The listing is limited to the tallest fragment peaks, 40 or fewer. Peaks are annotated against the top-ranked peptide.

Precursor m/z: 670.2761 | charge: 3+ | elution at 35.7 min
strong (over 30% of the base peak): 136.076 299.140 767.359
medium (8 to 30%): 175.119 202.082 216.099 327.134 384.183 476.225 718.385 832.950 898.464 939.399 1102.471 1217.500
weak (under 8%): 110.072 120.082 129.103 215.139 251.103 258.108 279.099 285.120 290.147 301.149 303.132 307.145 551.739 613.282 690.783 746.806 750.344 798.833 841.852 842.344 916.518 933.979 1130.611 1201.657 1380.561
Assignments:
136.076  imm(Y)
767.359  y6
299.140  a2
384.183  y6^2
175.119  y1
939.399  y8
327.134  b2
1102.471  y9
476.225  y3
1217.500  y10
216.099  SQ internal
1380.561  y11
690.783  y11^2
841.852  y14^2
251.103  YS internal
307.145  y4^2
303.132  SSQ internal
613.282  y4
551.739  y9^2
290.147  y2
279.099  YD internal
285.120  SSQ-18 internal
110.072  imm(H)
Possible peptides:
1. YYSSQYDYGDPGHWDR (high)
Precursor mass error: +2.0 ppm | Matched intensity: 79% | Cleavages seen: 10 of 15 | Source protein: Protein transport protein Sec16A (SEC16A, O15027) | Taxon: Homo sapiens

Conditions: Sample: Homo sapiens. Fragmentation was done with HCD.